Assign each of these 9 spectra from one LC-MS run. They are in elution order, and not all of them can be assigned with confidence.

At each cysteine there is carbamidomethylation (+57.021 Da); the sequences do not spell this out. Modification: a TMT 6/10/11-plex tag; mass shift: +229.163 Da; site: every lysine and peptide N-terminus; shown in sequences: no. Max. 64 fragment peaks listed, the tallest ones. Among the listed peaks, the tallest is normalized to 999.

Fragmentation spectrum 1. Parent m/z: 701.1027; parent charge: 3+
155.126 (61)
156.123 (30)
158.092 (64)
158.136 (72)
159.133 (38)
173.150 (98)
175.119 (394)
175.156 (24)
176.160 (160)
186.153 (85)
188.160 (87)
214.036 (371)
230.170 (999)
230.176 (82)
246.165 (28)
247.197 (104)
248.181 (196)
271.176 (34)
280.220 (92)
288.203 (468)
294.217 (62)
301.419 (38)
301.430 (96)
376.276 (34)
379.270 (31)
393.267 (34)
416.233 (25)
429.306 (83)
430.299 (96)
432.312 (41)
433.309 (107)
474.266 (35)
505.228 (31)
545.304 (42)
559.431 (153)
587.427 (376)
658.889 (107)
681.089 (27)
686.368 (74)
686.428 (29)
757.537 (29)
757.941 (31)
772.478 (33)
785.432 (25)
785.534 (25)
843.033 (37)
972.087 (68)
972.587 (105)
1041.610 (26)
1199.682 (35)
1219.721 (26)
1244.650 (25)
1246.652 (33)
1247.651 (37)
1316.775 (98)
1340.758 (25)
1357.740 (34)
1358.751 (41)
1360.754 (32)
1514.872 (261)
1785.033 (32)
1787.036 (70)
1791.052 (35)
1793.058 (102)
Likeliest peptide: KPTP[Oxidation]STLKAGELR (long shot)
Ions assigned: 158.092 [y1-NH3], 175.119 [y1], 230.170 [whole tag], 271.176 [y2-NH3], 288.203 [y2], 294.217 [b1++], 393.267 [b3++], 474.266 [y4], 545.304 [y5], 559.431 [a1], 587.427 [b1], 658.889 [y10++], 757.537 [a3], 757.941 [y12++], 772.478 [P[Oxidation]STLK internal], 785.534 [b3], 843.033 [b10++], 1316.775 [y10], 1514.872 [y12]

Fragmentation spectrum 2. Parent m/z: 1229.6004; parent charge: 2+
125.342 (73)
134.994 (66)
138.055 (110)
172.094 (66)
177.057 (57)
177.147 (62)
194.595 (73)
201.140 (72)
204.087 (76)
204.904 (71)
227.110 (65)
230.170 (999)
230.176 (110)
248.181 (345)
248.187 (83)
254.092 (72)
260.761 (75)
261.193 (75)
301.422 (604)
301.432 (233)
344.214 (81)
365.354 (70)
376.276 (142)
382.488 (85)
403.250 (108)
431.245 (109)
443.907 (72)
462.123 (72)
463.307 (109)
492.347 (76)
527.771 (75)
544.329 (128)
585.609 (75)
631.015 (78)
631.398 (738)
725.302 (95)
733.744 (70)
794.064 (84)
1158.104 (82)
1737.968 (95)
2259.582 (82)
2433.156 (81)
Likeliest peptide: NSIENSLSSSDCTSDPASK picked at isotope +1 (very likely)
Ions assigned: 230.170 [whole tag], 344.214 [b1], 376.276 [y1], 403.250 [a2], 431.245 [b2], 463.307 [y2], 544.329 [b3], 631.398 [y4]

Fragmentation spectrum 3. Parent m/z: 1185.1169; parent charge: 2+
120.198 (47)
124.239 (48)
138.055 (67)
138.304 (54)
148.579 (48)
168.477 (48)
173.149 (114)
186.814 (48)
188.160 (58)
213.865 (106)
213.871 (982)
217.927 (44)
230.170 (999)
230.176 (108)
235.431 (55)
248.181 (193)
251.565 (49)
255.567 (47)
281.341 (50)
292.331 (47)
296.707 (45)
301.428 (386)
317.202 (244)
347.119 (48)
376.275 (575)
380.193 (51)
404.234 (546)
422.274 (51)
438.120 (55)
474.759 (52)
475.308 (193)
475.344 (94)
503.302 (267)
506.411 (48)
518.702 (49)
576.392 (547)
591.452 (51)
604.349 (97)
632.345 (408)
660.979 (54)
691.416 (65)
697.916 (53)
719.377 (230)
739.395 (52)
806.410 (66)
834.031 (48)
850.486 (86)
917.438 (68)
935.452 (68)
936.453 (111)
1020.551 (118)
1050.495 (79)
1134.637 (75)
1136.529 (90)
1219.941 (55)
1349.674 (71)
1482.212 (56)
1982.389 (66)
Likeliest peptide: SSVESSENSVLGNSADTVK picked at isotope +1 (very likely)
Ions assigned: 230.170 [whole tag], 317.202 [b1], 376.275 [y1], 404.234 [b2], 475.308 [a3], 475.344 [y2], 503.302 [b3], 576.392 [y3], 604.349 [a4], 632.345 [b4], 691.416 [y4], 719.377 [b5], 806.410 [b6], 917.438 [b7-H2O], 935.452 [b7], 936.453 [b7 M+1], 1020.551 [y8], 1136.529 [b9]

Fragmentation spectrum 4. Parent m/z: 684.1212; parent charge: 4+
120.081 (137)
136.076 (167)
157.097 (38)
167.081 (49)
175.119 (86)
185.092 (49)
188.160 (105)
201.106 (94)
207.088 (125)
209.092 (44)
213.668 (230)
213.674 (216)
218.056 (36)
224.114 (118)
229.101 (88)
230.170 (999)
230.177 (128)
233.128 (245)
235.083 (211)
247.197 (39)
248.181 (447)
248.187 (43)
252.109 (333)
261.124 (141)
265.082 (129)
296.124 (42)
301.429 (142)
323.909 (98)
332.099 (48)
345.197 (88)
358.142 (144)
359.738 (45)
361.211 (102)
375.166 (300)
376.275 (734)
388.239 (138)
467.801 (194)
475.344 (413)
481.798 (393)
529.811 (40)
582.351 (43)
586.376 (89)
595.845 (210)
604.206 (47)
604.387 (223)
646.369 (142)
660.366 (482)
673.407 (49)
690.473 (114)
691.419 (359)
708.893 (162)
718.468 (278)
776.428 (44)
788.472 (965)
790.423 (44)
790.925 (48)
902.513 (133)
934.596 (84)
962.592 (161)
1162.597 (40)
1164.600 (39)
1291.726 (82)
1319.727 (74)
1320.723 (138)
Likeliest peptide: MKPFPMEPYNHNPSEVK picked at isotope +1 (near certain)
Ions assigned: 120.081 [F immonium], 136.076 [Y immonium], 157.097 [PS-CO internal], 167.081 [PS-H2O internal], 185.092 [PS internal], 201.106 [PM-CO internal], 224.114 [NH-CO internal], 229.101 [PM internal], 230.170 [whole tag], 233.128 [PY-CO internal], 252.109 [NH internal], 261.124 [PY internal], 358.142 [PME internal], 359.738 [b2++], 361.211 [b1], 375.166 [PYN internal], 376.275 [y1], 475.344 [y2], 481.798 [b4++], 586.376 [y3-H2O], 595.845 [b6++], 604.387 [y3], 660.366 [b7++], 673.407 [y4-H2O], 690.473 [a2], 691.419 [y4], 708.893 [b8++], 718.468 [b2], 788.472 [y5], 790.423 [b9++], 790.925 [b9++ M+1], 902.513 [y6], 934.596 [a4], 962.592 [b4], 1291.726 [a7], 1319.727 [b7], 1320.723 [b7 M+1]

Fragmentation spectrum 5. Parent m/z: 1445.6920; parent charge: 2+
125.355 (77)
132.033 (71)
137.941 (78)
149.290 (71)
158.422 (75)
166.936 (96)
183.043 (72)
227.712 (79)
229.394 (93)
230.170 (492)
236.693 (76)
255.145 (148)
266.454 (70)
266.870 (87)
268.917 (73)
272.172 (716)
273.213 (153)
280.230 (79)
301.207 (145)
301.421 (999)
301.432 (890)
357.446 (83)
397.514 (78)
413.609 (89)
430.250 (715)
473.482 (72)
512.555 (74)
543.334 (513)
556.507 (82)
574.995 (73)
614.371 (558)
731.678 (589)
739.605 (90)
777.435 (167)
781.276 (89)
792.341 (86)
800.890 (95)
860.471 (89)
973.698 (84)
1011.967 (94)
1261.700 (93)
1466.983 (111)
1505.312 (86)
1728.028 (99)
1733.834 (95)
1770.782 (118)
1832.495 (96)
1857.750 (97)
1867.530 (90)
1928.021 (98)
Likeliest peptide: AELAYTLEPAGEGPGGCGLGTEEEPR picked at isotope +1 (toss-up)
Ions assigned: 230.170 [whole tag], 255.145 [y2-NH3], 272.172 [y2], 273.213 [a1], 301.207 [b1], 430.250 [b2], 543.334 [b3], 614.371 [b4], 777.435 [b5], 792.341 [y16-H2O++], 860.471 [b6-H2O]

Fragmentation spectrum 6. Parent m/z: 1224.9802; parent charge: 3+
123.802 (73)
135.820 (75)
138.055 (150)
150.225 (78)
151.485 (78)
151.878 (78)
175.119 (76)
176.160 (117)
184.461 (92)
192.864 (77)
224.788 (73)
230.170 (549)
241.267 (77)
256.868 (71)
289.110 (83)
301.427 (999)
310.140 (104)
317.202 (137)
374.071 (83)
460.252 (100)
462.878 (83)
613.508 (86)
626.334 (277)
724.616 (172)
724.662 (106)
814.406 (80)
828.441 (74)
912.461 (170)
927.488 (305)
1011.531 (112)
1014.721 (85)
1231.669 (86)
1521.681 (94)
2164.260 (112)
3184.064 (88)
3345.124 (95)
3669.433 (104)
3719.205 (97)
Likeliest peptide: SPPDQSAVPNTPPSTPVKLEEDLPQEPTSR picked at isotope +1 (very likely)
Ions assigned: 175.119 [y1], 230.170 [whole tag], 310.140 [PPD internal], 317.202 [b1], 460.252 [y4], 626.334 [b4], 814.406 [y7], 912.461 [b7], 927.488 [y8], 1011.531 [b8]

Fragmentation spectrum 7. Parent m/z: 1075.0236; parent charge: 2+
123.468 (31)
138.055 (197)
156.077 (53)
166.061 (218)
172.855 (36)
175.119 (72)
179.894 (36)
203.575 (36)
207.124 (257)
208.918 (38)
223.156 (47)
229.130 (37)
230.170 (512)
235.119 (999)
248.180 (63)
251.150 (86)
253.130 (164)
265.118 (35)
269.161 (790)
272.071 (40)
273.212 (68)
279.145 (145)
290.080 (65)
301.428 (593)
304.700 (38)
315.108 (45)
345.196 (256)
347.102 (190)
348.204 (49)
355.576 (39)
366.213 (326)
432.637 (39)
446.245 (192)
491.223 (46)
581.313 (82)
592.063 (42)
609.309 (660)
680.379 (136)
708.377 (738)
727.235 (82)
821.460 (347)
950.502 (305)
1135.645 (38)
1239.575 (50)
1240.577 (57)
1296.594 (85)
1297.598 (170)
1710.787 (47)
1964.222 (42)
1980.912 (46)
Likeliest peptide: DTYVIECEGIGMANPHL picked at isotope +1 (near certain)
Ions assigned: 207.124 [PH-CO internal], 230.170 [whole tag], 235.119 [PH internal], 251.150 [y2-H2O], 265.118 [TY internal], 269.161 [y2], 272.071 [EC-H2O internal], 290.080 [EC internal], 345.196 [b1], 347.102 [CEG internal], 348.204 [y3-H2O], 366.213 [y3], 446.245 [b2], 581.313 [a3], 609.309 [b3], 680.379 [a4], 708.377 [b4], 821.460 [b5], 950.502 [b6], 1239.575 [b8], 1240.577 [b8 M+1], 1296.594 [b9], 1297.598 [b9 M+1]

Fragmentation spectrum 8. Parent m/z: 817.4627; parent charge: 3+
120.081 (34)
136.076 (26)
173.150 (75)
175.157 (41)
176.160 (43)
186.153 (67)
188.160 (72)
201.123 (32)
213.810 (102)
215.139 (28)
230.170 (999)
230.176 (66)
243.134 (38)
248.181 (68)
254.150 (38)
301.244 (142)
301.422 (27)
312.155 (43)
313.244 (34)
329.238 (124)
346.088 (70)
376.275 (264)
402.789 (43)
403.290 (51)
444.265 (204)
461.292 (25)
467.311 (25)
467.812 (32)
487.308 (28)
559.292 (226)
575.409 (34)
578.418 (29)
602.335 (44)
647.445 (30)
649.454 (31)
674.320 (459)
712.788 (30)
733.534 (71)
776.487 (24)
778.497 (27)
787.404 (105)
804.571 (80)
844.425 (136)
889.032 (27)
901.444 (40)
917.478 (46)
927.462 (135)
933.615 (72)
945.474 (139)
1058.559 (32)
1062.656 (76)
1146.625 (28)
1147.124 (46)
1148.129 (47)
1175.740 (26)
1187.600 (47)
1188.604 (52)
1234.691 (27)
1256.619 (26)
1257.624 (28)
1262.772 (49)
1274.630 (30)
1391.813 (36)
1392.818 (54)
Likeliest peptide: VDDDLGTIESLEEAKK picked at isotope +1 (near certain)
Ions assigned: 201.123 [SL internal], 215.139 [TI internal], 230.170 [whole tag], 243.134 [IE internal], 301.244 [a1], 329.238 [b1], 346.088 [DDD internal], 376.275 [y1], 402.789 [y3++], 403.290 [y3++ M+1], 444.265 [b2], 467.311 [y4++], 467.812 [y4++ M+1], 559.292 [b3], 674.320 [b4], 733.534 [y2], 787.404 [b5], 804.571 [y3], 844.425 [b6], 917.478 [a7], 927.462 [b7-H2O], 933.615 [y4], 945.474 [b7], 1058.559 [b8], 1062.656 [y5], 1175.740 [y6], 1187.600 [b9], 1188.604 [b9 M+1], 1256.619 [b10-H2O], 1257.624 [b10-H2O M+1], 1262.772 [y7], 1274.630 [b10], 1391.813 [y8], 1392.818 [y8 M+1]

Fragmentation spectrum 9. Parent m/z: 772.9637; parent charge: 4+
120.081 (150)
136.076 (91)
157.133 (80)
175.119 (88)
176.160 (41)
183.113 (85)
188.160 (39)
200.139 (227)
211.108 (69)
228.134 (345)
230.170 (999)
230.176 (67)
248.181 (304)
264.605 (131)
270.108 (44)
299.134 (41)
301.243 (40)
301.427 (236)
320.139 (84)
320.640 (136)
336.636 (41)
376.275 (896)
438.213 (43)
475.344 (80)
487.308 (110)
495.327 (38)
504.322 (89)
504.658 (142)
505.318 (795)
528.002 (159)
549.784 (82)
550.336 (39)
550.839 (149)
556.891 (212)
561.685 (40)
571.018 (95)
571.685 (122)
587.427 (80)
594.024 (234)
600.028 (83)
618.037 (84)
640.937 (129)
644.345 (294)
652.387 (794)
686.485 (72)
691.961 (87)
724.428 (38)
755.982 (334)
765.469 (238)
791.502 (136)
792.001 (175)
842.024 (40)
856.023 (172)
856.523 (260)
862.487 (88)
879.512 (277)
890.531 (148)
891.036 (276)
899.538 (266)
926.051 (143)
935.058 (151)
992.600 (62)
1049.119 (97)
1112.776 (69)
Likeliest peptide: KKPAPATEAESALNLNLFEK picked at isotope +1 (very likely); KKPAPATEAESALN[Deamidated]LNLFEK (long shot)
A deamidated peptide is hard to tell from a heavier isotope of the unmodified one.
Ions assigned, assuming the first: 120.081 [F immonium], 200.139 [LN-CO internal], 228.134 [LN internal], 230.170 [whole tag], 376.275 [y1], 487.308 [y2-H2O], 504.322 [b8+++], 504.658 [b8+++ M+1], 505.318 [y2], 528.002 [b9+++], 556.891 [b4++], 571.018 [b10+++], 587.427 [b1], 600.028 [b11+++], 640.937 [b6++], 652.387 [y3], 755.982 [b8++], 765.469 [y4], 791.502 [b9++], 792.001 [b9++ M+1], 856.023 [b10++], 856.523 [b10++ M+1], 862.487 [y5-NH3], 879.512 [y5], 890.531 [b11-H2O++], 891.036 [b11-H2O++ M+1], 899.538 [b11++], 926.051 [b12-H2O++], 935.058 [b12++], 992.600 [y6], 1112.776 [b4]

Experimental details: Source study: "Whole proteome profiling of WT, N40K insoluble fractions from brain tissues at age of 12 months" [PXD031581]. The specimen is from Mus musculus. Experimental condition: run type: fraction series; material: hippocampus; time: 12 months of age; extract: RIPA-insoluble fraction (8 M urea, 2% SDS); tmt mix: wild type and N40K transgenic; fraction: 28. Digestion was done with trypsin. The peptide ions were fragmented by HCD; the mass spectrometer was Q Exactive HF.